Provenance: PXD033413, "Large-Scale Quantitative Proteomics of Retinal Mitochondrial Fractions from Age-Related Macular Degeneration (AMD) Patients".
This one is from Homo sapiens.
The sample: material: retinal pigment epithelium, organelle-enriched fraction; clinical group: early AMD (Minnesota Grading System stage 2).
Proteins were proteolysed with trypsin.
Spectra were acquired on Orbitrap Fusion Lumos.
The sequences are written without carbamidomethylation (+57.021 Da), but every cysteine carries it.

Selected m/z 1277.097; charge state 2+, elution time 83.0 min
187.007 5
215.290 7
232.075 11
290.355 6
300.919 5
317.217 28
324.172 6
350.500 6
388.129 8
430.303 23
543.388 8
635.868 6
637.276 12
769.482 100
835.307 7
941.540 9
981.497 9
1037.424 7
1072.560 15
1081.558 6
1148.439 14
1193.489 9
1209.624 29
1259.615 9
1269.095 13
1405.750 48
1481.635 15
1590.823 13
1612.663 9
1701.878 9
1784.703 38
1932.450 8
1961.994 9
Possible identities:
  ACCSLGGEQGQPVHMGDPELLGIK (99%)
PTMs: only the fixed ones
Chemical formula: C106H173N31O36S3
Monoisotopic mass: 2552.1822 Da
Share of listed intensity explained: 82%
Precursor neutral mass: 2552.179 Da
Assigned peaks:
y7	769.48
y13	1405.75
b17	1784.70
y11	1209.62
y3	317.22
y4	430.30
y10	1072.56
b14	1481.64
b11	1148.44
y15	1590.82
int(PVHMGD)	637.28
b2	232.08
y9	941.54
y16-NH3	1701.88
y19	1961.99
b15	1612.66
y19(2+)	981.50
y5	543.39
b8	835.31
y21(2+)	1081.56